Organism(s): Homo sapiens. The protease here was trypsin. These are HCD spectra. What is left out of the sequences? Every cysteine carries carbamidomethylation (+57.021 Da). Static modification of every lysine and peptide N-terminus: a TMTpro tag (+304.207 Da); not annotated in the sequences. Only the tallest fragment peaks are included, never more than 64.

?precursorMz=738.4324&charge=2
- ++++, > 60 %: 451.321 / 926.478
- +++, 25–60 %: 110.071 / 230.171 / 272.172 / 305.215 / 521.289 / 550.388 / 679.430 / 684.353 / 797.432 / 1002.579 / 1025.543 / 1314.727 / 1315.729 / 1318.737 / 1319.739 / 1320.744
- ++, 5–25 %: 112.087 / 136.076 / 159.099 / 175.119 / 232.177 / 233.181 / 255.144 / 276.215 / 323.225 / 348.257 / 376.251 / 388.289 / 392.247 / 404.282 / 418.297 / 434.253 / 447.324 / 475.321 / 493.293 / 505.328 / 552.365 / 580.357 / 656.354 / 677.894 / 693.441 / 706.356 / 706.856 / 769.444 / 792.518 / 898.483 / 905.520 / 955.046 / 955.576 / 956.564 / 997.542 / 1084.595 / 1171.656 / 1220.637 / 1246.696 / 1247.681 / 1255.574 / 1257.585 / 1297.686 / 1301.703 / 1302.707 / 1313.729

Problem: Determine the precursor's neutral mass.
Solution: 1474.850 Da, where the mass equals 2 times (m/z − 1.00728).

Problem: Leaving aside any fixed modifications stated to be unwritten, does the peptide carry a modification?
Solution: Modifications to report: none.

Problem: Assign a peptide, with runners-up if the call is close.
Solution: SEYLEVK [high]

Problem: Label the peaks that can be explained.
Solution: 136.076 -> immonium Y; 305.215 -> intact tag; 392.247 -> b(1); 451.321 -> y(1); 493.293 -> a(2); 521.289 -> b(2); 550.388 -> y(2); 656.354 -> a(3); 679.430 -> y(3); 684.353 -> b(3); 769.444 -> a(4); 792.518 -> y(4); 797.432 -> b(4); 898.483 -> a(5); 926.478 -> b(5); 955.576 -> y(5); 1025.543 -> b(6)

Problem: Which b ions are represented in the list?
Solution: b1, b2, b3, b4, b5 and b6.